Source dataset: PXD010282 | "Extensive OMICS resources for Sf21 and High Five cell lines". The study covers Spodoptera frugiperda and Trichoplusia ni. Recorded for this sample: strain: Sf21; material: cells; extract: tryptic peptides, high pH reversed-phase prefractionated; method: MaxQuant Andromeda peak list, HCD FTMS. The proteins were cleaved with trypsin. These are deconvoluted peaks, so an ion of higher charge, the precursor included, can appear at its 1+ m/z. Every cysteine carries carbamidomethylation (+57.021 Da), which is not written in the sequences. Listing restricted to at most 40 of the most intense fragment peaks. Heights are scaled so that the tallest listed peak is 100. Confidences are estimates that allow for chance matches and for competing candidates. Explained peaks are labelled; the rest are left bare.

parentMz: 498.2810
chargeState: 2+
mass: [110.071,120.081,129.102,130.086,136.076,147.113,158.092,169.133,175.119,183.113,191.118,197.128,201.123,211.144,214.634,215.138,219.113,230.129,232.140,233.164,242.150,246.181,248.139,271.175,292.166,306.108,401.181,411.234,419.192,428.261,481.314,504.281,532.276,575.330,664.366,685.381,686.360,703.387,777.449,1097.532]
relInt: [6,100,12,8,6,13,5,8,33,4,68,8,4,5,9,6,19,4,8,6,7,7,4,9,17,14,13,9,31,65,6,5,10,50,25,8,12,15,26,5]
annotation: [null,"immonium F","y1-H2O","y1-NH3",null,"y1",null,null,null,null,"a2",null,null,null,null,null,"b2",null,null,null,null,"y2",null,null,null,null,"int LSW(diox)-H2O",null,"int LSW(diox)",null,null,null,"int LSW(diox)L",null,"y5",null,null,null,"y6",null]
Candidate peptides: {"AFLSW(diox)LVK": 0.85, "another sequence or form": 0.15}
PTMs: dioxidation on W5
Chemical formula: C49H74N10O12
Mass error: -1.3 ppm
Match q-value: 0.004
Measured neutral mass: 994.547 Da
Order not shown by the fragments: A1-F2, S4-L6